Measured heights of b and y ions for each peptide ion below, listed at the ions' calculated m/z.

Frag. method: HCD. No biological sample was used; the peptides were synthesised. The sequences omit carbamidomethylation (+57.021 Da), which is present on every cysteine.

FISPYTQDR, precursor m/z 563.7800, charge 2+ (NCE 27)
175.119 (0.035) [y1];
261.160 (0.308) [b2];
290.146 (0.010) [y2];
341.661 (0.028) [y5++];
348.192 (0.141) [b3];
390.188 (0.290) [y6++];
418.204 (0.027) [y3];
433.704 (0.361) [y7++];
445.245 (0.003) [b4];
490.246 (0.003) [y8++];
519.252 (0.093) [y4];
682.315 (0.120) [y5];
779.368 (0.552) [y6];
866.400 (1.000) [y7];
979.484 (0.027) [y8]

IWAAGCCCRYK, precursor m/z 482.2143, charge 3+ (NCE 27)
147.113 (0.030) [y1];
300.171 (0.081) [b2];
310.176 (0.011) [y2];
371.208 (0.009) [b3];
393.673 (0.005) [y5++];
466.277 (0.009) [y3];
473.688 (0.015) [y6++];
502.199 (0.147) [y7++];
537.718 (0.204) [y8++];
573.236 (1.000) [y9++];
626.308 (0.013) [y4];
666.276 (0.479) [y10++];
786.339 (0.032) [y5];
946.369 (0.013) [y6];
1003.391 (0.051) [y7];
1074.428 (0.035) [y8];
1145.465 (0.014) [y9]

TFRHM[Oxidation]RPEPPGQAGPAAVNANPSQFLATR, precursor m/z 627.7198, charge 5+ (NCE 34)
175.119 (0.226) [y1];
230.648 (0.022) [y4++];
249.123 (0.009) [b2];
276.167 (0.128) [y2];
304.182 (0.013) [y5++];
347.204 (0.467) [y3];
357.843 (0.045) [b8+++];
390.194 (0.282) [b9+++];
405.224 (0.051) [b3];
411.727 (0.009) [y7++];
422.545 (0.019) [b10+++];
423.214 (0.026) [b6++];
441.552 (0.109) [b11+++];
460.288 (0.323) [y4];
484.238 (0.209) [b12+++];
507.918 (0.174) [b13+++];
517.275 (0.031) [y9++];
526.925 (0.182) [b14+++];
536.261 (0.290) [b8++];
542.283 (0.022) [b4];
552.793 (0.036) [y10++];
559.276 (0.062) [b15+++];
582.955 (0.096) [b16+++];
584.788 (0.253) [b9++];
606.634 (0.049) [b17+++];
607.356 (0.681) [y5];
633.314 (0.013) [b10++];
661.825 (0.570) [b11++];
694.868 (0.049) [y13++];
701.350 (0.116) [b20+++];
725.854 (0.770) [b12++];
730.386 (0.016) [y14++];
735.415 (0.542) [y6];
739.364 (0.035) [b21+++];
761.373 (0.178) [b13++];
778.913 (0.031) [y15++];
789.883 (1.000) [b14++];
822.447 (0.260) [y7];
845.420 (0.018) [b6];
873.928 (0.146) [b16++];
892.435 (0.019) [b25+++];
909.447 (0.242) [b17++];
919.500 (0.673) [y8];
935.482 (0.025) [y19++];
958.981 (0.065) [b18++];
984.008 (0.096) [y20++];
1016.003 (0.029) [b19++];
1032.535 (0.031) [y21++];
1033.542 (0.106) [y9];
1051.521 (0.017) [b20++];
1071.515 (0.033) [b8];
1104.580 (0.050) [y10];
1108.542 (0.029) [b21++];
1218.623 (0.079) [y11];
1317.691 (0.024) [y12];
1388.728 (0.011) [y13]

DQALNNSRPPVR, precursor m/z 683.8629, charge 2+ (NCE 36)
175.119 (0.408) [y1];
244.093 (0.432) [b2];
274.187 (0.007) [y2];
315.130 (0.336) [b3];
356.217 (0.018) [y6++];
371.240 (0.037) [y3];
413.238 (0.010) [y7++];
428.214 (0.032) [b4];
468.293 (0.596) [y4];
470.260 (0.017) [y8++];
526.802 (0.043) [y9++];
542.257 (0.009) [b5];
562.320 (0.061) [y10++];
624.394 (0.008) [y5];
626.349 (1.000) [y11++];
711.426 (0.021) [y6];
743.332 (0.007) [b7];
825.469 (0.022) [y7];
899.433 (0.161) [b8];
939.512 (0.048) [y8];
1052.596 (0.031) [y9];
1123.633 (0.023) [y10];
1192.607 (0.077) [b11]

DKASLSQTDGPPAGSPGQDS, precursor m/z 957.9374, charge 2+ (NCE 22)
221.077 (0.004) [y2];
244.129 (0.025) [b2];
315.166 (0.030) [b3];
349.135 (0.028) [y3];
402.198 (0.030) [b4];
406.157 (0.010) [y4];
503.210 (1.000) [y5];
515.282 (0.104) [b5];
590.242 (0.114) [y6];
602.314 (0.043) [b6];
647.263 (0.134) [y7];
706.836 (0.008) [b15++];
718.300 (0.020) [y8];
730.373 (0.093) [b7];
755.363 (0.013) [b16++];
783.873 (0.010) [b17++];
815.353 (0.056) [y9];
831.421 (0.064) [b8];
847.903 (0.105) [b18++];
905.416 (0.118) [b19++];
912.406 (0.152) [y10];
946.448 (0.162) [b9];
969.427 (0.143) [y11];
1003.469 (0.103) [b10];
1084.454 (0.034) [y12];
1100.522 (0.031) [b11];
1185.502 (0.045) [y13];
1197.575 (0.012) [b12];
1268.612 (0.113) [b13];
1313.560 (0.015) [y14];
1325.633 (0.045) [b14];
1400.592 (0.019) [y15];
1412.665 (0.158) [b15]

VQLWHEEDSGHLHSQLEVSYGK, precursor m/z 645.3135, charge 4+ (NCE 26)
147.113 (0.052) [y1];
204.134 (0.048) [y2];
228.134 (0.319) [b2];
341.218 (0.090) [b3];
454.230 (0.093) [y4];
514.595 (0.041) [y14+++];
553.298 (0.123) [y5];
574.291 (0.053) [y10++];
595.276 (0.033) [b15+++];
638.966 (0.039) [y17+++];
675.985 (0.043) [b17+++];
682.341 (0.037) [y6];
684.652 (0.298) [y18+++];
746.679 (0.289) [y19+++];
771.389 (0.104) [y14++];
784.373 (1.000) [y20+++];
784.866 (0.067) [b13++];
795.425 (0.044) [y7];
827.059 (0.317) [y21+++];
828.902 (0.046) [y15++];
892.411 (0.035) [b15++];
893.424 (0.107) [y16++];
957.945 (0.099) [y17++];
1026.474 (0.103) [y18++]

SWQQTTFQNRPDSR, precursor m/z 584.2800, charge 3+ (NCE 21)
262.151 (0.076) [y2];
274.119 (0.344) [b2];
315.670 (0.004) [y5++];
372.691 (0.016) [y6++];
402.177 (0.075) [b3];
436.720 (0.024) [y7++];
474.231 (0.007) [y4];
510.254 (0.070) [y8++];
530.236 (0.031) [b4];
560.778 (0.125) [y9++];
611.302 (0.285) [y10++];
631.283 (0.021) [b5];
639.305 (0.005) [b10++];
675.331 (0.602) [y11++];
732.331 (0.004) [b6];
739.361 (1.000) [y12++];
745.345 (0.025) [b12++];
832.400 (0.002) [y13++];
1007.458 (0.002) [b8]

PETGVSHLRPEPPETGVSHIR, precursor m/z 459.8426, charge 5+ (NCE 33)
175.119 (0.195) [y1];
213.135 (0.159) [y3++];
227.103 (0.259) [b2];
256.651 (0.298) [y4++];
257.149 (0.075) [y7+++];
288.203 (0.244) [y2];
306.185 (0.066) [y5++];
326.510 (0.036) [b9+++];
328.150 (0.064) [b3];
334.696 (0.084) [y6++];
358.861 (0.041) [b10+++];
364.865 (0.046) [y10+++];
385.172 (0.091) [b4];
385.219 (0.124) [y7++];
401.875 (0.245) [b11+++];
411.211 (0.116) [b8++];
425.262 (0.320) [y3];
434.226 (0.485) [b12+++];
449.741 (0.029) [y8++];
484.240 (0.082) [b5];
489.262 (0.150) [b9++];
498.267 (0.128) [y9++];
509.591 (0.089) [b14+++];
512.294 (1.000) [y4];
529.958 (0.032) [y14+++];
537.788 (0.131) [b10++];
543.274 (0.036) [b15+++];
546.793 (0.187) [y10++];
571.272 (0.067) [b6];
575.645 (0.065) [y15+++];
602.309 (0.446) [b11++];
604.655 (0.067) [y16+++];
611.362 (0.113) [y5];
650.836 (0.251) [b12++];
656.685 (0.040) [y18+++];
668.384 (0.257) [y6];
690.368 (0.037) [y19+++];
708.331 (0.047) [b7];
763.884 (0.158) [b14++];
769.432 (0.229) [y7];
794.434 (0.048) [y14++];
821.415 (0.035) [b8];
842.918 (0.044) [b16++];
898.474 (0.093) [y8];
977.516 (0.090) [b9];
995.527 (0.059) [y9]